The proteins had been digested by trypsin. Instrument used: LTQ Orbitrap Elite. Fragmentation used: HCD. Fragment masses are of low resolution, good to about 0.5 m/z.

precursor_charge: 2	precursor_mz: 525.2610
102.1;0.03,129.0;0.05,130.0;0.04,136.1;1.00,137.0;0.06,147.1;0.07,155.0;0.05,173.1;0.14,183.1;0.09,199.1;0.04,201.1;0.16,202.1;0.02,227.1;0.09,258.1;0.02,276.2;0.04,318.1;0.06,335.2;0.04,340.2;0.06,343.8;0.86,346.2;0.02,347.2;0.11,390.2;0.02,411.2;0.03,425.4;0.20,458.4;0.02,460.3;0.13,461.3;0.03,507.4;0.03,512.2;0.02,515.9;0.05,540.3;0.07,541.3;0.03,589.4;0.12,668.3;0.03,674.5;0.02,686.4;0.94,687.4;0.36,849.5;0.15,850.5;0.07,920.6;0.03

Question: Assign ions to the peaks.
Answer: y1 = 147.1; y2 = 276.2; y3 = 347.2; y4 = 460.3; y5 = 589.4; y6 = 686.4; y6++ = 343.8; y7 = 849.5; y7++ = 425.4; y8 = 920.6; b2 = 201.1; y1-H2O = 129.0; y2-H2O = 258.1; y6-H2O = 668.3; b2-H2O = 183.1; b3-H2O = 346.2; a1 = 102.1; a2 = 173.1; immonium Y = 136.1; y6 isotope = 687.4; y7 isotope = 850.5

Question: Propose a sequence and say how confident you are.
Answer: EAYPELAEK
Confidence: firm, 99%